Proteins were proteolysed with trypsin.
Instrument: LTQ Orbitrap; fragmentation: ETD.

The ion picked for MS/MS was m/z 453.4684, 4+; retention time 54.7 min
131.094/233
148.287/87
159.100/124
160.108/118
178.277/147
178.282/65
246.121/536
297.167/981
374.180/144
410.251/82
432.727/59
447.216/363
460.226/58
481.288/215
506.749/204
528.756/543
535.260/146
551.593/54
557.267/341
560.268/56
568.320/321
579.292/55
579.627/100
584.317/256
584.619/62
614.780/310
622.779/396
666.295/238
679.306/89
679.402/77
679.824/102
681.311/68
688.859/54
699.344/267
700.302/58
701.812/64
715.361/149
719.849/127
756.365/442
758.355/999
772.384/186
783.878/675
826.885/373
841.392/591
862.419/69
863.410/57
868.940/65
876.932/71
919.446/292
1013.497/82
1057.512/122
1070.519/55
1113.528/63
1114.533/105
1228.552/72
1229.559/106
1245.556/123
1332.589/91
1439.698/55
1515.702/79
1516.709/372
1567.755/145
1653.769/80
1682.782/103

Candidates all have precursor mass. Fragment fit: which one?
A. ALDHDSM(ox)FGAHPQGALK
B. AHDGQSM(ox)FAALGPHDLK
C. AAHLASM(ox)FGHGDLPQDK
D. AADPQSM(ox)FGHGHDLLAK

C. Count the c and z ions that match: 4 for A, 4 for B, 31 for C and 6 for D.

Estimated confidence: firm
Marked peaks:
mz,ion
131.094,z1
159.100,c2-H
160.108,c2
246.121,z2
297.167,c3
374.180,z3
410.251,c4
447.216,z8 2+
460.226,c9 2+
481.288,c5
528.756,c10 2+
551.593,z15 3+
557.267,c11 2+
568.320,c6
584.317,z5
614.780,c12 2+
622.779,z11 2+
666.295,z12 2+
699.344,z6
701.812,z13 2+
715.361,c7
719.849,c14 2+
756.365,z7
758.355,z14 2+
772.384,y7
783.878,c15 2+
826.885,z15 2+
841.392,c16 2+
862.419,c8
919.446,c9
1113.528,c11
1228.552,c12
1229.559,c12 iso1
1245.556,z11+H
1332.589,z12+H
1515.702,z14
1516.709,z14+H
1653.769,z15+H